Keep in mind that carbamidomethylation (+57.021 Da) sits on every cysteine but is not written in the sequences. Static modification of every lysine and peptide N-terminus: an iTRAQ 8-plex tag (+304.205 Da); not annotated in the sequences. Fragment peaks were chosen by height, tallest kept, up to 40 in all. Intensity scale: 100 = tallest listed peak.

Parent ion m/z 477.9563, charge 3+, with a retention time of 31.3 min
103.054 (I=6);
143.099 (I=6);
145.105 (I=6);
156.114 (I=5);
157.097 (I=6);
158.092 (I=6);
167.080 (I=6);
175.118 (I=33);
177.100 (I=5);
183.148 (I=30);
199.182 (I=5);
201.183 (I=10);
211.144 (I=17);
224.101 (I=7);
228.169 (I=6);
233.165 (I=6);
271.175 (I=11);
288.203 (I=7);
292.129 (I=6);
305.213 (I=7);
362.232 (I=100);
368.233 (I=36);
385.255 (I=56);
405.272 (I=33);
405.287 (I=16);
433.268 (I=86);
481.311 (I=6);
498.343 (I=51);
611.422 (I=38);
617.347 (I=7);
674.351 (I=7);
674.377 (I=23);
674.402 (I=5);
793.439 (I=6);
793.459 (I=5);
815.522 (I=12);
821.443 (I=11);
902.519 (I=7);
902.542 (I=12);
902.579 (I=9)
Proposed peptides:
- GAPSGFILPIR - 99%
Modifications: only the fixed ones; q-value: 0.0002; Order taken from the database: none
Marked peaks:
103.054 (I=6) ?;
143.099 (I=6) ?;
145.105 (I=6) ?;
156.114 (I=5) ?;
157.097 (I=6) ?;
158.092 (I=6) y1-NH3;
167.080 (I=6) ?;
175.118 (I=33) y1;
177.100 (I=5) ?;
183.148 (I=30) int(LP-CO);
199.182 (I=5) ?;
201.183 (I=10) ?;
211.144 (I=17) int(LP);
224.101 (I=7) ?;
228.169 (I=6) ?;
233.165 (I=6) ?;
271.175 (I=11) y2-NH3;
288.203 (I=7) y2;
292.129 (I=6) int(SGF);
305.213 (I=7) intact tag;
362.232 (I=100) b1;
368.233 (I=36) y3-NH3;
385.255 (I=56) y3;
405.272 (I=33) a2;
405.287 (I=16) ?;
433.268 (I=86) b2;
481.311 (I=6) y4-NH3;
498.343 (I=51) y4;
611.422 (I=38) y5;
617.347 (I=7) b4;
674.351 (I=7) ?;
674.377 (I=23) b5;
674.402 (I=5) ?;
793.439 (I=6) ?;
793.459 (I=5) ?;
815.522 (I=12) y7;
821.443 (I=11) b6;
902.519 (I=7) ?;
902.542 (I=12) y8;
902.579 (I=9) ?

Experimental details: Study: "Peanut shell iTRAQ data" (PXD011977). Sample species: Arachis hypogaea. Conditions of this sample: run type: fraction series; material: shell; extract: high-pH reversed-phase peptide fraction; itraq channels: mixed treatment conditions. Proteins were cut into peptides with trypsin. The data come from TripleTOF 5600.